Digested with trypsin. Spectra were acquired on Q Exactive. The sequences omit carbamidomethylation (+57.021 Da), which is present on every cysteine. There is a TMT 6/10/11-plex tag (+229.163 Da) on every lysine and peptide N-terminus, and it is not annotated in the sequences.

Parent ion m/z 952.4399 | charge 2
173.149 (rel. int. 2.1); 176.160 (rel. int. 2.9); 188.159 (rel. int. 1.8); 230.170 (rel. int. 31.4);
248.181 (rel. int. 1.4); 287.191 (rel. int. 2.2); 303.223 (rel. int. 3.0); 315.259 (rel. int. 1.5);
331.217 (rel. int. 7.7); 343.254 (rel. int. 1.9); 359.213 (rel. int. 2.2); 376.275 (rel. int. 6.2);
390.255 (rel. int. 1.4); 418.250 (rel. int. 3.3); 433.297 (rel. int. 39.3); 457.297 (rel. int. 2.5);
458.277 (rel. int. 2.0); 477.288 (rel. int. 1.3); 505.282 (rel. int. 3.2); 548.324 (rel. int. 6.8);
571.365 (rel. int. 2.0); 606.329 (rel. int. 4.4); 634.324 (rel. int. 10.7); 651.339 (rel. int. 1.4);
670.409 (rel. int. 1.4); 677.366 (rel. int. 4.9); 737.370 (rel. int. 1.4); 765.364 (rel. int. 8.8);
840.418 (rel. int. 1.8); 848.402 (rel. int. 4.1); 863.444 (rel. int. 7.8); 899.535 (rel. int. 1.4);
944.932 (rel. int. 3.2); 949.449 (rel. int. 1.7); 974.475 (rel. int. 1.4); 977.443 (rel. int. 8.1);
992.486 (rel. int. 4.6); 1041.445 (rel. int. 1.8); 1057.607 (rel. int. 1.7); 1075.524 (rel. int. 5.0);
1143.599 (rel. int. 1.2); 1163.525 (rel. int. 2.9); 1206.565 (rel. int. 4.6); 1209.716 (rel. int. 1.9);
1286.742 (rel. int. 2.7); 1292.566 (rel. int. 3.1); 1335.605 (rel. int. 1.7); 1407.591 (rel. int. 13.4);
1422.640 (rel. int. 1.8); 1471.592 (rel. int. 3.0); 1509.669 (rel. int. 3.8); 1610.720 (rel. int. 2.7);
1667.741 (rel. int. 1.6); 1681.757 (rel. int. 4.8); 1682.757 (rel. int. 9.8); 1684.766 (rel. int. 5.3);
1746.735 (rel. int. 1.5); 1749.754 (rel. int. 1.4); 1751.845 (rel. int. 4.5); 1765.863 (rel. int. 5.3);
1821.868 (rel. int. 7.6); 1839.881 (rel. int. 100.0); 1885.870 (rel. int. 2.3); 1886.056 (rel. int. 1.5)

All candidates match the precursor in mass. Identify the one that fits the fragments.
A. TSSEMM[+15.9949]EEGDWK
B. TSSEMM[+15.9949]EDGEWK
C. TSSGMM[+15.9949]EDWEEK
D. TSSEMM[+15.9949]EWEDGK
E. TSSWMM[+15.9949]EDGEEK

D; TSSEMM[+15.9949]EWEDGK. Compare the matched b and y ions: 9 for A, 9 for B, 4 for C, 13 for D and 4 for E.

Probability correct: 0.95
Peaks accounted for:
376.275 → y1
433.297 → y2
548.324 → y3
677.366 → y4
863.444 → y5
992.486 → y6
331.217 → b1
418.250 → b2
505.282 → b3
634.324 → b4
765.364 → b5
1041.445 → b7
1471.592 → b10
974.475 → y6-H2O
1075.524 → y7-CH4SO
1206.565 → y8-CH4SO
1335.605 → y9-CH4SO
1422.640 → y10-CH4SO
1509.669 → y11-CH4SO
848.402 → b6-CH4SO
977.443 → b7-CH4SO
1163.525 → b8-CH4SO
1292.566 → b9-CH4SO
1407.591 → b10-CH4SO
303.223 → a1
390.255 → a2
477.288 → a3
606.329 → a4
737.370 → a5
230.170 → intact tag